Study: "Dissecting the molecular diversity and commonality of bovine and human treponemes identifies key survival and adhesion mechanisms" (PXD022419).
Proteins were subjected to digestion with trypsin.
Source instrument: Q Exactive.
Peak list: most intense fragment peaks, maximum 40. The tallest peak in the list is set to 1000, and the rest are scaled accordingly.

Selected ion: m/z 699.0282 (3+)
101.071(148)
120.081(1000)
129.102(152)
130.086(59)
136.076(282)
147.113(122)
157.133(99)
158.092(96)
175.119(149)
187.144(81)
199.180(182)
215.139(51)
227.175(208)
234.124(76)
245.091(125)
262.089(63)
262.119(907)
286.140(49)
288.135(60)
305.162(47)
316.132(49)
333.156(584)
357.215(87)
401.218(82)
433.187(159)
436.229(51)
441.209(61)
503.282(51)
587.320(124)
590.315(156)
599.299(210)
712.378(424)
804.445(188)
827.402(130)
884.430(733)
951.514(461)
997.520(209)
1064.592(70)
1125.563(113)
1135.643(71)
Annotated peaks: 101.071: imm(Q); 120.081: imm(F); 136.076: imm(Y); 158.092: y1-17; 175.119: y1; 199.180: a2; 227.175: b2; 286.140: internal IGD; 305.162: y2-17; 316.132: internal M[+15.9949]PA; 436.229: y3; 441.209: internal PASQG; 587.320: b5; 599.299: y4; 712.378: y5; 827.402: y6; 884.430: y7; 997.520: y8; 1125.563: y10
Assignment: ILVNM[+15.9949]PASQGAIGDIYNFR, probability 0.99
Modifications: oxidation on M5
Theoretical neutral mass: 2094.0568 Da
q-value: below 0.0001
From protein: Aldehyde-alcohol dehydrogenase (adhE, A0A0B7H3C5)
Position in protein: 393-411
Measured neutral mass: 2094.063 Da
Further peaks fit a co-eluting peptide: FNAIFTLSEQVK, charge 2, m/z 698.88; its peaks: 147.113: y1; 262.119: b2; 333.156: b3; 503.282: y4; 590.315: y5; 804.445: y7; 951.514: y8; 1064.592: y9; 1135.643: y10